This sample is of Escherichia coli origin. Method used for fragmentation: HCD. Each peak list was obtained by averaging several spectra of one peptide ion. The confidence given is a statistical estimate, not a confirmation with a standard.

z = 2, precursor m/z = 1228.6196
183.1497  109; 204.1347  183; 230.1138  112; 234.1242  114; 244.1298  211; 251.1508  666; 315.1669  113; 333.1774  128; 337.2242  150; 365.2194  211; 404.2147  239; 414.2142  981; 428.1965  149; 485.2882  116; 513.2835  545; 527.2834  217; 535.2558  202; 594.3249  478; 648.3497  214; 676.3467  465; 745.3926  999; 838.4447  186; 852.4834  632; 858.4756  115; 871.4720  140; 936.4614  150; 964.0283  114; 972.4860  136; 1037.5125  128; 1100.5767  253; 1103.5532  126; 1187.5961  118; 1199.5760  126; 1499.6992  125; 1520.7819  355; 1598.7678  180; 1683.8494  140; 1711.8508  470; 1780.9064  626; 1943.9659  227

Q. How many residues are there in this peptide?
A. The peptide is 21 residues long.

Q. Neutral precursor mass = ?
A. Taking the proton mass 1.00728 off the m/z and then multiplying by 2 gives 2455.225 Da.

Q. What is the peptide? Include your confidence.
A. LHYVYPYPHVDDVIPLMAEGK - very strong

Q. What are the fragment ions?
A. 204.1347: y(2) +GK, 333.1774: y(3) +E, 404.2147: y(4) +A, 535.2558: y(5) +M, 745.3926: y(7) +PL, 858.4756: y(8) +I, 1187.5961: y(11) +DDV, 1520.7819: y(14) +PHV, 1683.8494: y(15) +Y, 1780.9064: y(16) +P, 1943.9659: y(17) +Y, 972.4860: y(17)^2, 1103.5532: y(19)^2 +YV, 251.1508: b(2) +LH, 414.2142: b(3) +Y, 513.2835: b(4) +V, 676.3467: b(5) +Y, 936.4614: b(7) +PY, 1499.6992: b(12), 1598.7678: b(13) +V, 1711.8508: b(14) +I, 315.1669: y(3)-H2O, 485.2882: a(4), 648.3497: a(5)

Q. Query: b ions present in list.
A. b2, b3, b4, b5, b7, b12, b13 and b14.